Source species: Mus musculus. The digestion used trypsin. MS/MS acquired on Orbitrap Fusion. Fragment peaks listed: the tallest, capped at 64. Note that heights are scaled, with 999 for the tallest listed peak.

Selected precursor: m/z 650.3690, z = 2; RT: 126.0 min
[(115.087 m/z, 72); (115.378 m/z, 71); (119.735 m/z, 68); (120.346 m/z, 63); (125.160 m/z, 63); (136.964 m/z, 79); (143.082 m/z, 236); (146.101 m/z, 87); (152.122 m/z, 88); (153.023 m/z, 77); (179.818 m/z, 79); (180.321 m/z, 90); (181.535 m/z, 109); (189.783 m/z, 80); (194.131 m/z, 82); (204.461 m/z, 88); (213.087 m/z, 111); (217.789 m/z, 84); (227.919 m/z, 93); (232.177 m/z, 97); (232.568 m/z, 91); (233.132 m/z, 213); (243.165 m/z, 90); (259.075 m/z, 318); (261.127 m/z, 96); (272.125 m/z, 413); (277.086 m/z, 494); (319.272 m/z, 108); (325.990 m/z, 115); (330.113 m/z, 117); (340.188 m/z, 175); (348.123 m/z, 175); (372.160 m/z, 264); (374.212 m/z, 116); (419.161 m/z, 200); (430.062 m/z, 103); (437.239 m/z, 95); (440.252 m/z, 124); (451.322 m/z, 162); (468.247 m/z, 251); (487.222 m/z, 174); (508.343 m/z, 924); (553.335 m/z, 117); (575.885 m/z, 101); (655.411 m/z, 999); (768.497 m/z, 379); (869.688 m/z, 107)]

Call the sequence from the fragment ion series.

Precursor: m/z 650.3690; charge: 2+; neutral mass: 1298.723 Da.

Series: y; read from: C-terminus; start: water plus a proton (19.018):
y1 451.322: +432.304 = K(+304.21)
y2 508.343: +57.021 = G
y3 655.411: +147.068 = F
y4 768.497: +113.086 = L/I
Step from the last y ion to MH+: 531.23 = residues left unassigned

b series, read from the N-terminus, beginning at a proton (1.007):
b2 143.082: +142.075 = a gap consistent with A + A
b3 272.125: +129.043 = E
b4 419.161: +147.036 = M(+15.99)

b 419.161 plus y 768.497 differs from the neutral mass plus two protons by 113.08 = L/I

From these steps alone: <gap 142.075>EM[Oxidation]LLFGK[TMTpro]. Read L as L or I.

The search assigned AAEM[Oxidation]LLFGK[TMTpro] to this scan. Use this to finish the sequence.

Gap 142.075 -> AA (142.074)
The peptide's calculated mass is 1298.723 Da.

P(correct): 99%
Assignments:
m/z 451.32: y1 +K[TMTpro]
m/z 508.34: y2 +G
m/z 655.41: y3 +F
m/z 768.50: y4 +L
m/z 143.08: b2 +AA
m/z 272.13: b3 +E
m/z 419.16: b4 +M[Oxidation]
m/z 468.25: b5-CH4SO
m/z 115.09: a2
m/z 233.13: internal M[Oxidation]L-CO
m/z 259.08: internal EM[Oxidation]-H2O
m/z 261.13: internal M[Oxidation]L
m/z 277.09: internal EM[Oxidation]
m/z 330.11: internal AEM[Oxidation]-H2O
m/z 348.12: internal AEM[Oxidation]
m/z 374.21: internal M[Oxidation]LL